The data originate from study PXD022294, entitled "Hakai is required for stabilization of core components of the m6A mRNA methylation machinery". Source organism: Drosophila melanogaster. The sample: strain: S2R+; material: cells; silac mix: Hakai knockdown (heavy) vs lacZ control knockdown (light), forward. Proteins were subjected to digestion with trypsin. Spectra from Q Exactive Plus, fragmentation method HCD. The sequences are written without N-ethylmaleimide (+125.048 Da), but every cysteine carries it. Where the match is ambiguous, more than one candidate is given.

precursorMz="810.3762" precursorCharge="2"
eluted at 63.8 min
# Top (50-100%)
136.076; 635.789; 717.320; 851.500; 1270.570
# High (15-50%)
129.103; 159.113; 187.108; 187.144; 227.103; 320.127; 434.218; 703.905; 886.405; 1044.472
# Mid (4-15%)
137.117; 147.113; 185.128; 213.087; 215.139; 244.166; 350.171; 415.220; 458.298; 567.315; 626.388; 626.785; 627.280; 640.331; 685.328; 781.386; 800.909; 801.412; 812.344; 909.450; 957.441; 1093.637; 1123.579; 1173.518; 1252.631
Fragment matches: y1 185.128, y5 685.328, y7 886.405, y8 957.441, y9 1044.472, y10 1173.518, y11 1270.570, y11++ 635.789, y12++ 717.320, b2 187.108, b3 350.171, y11-H2O++ 626.785, y11-NH3++ 627.280, a2 159.113, internal PE 227.103, Imm-Y 136.076
Putative peptide: SVYPESASNNEWAR[Label:13C(6)15N(4)] (99%)
Modified residues: a heavy SILAC label on R14
Theoretical neutral mass: 1618.7251 Da
Precursor mass error: +7.9 ppm
Explained intensity: 55%
Bonds covered: 8 of 13
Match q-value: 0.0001
Measured neutral mass: 1618.738 Da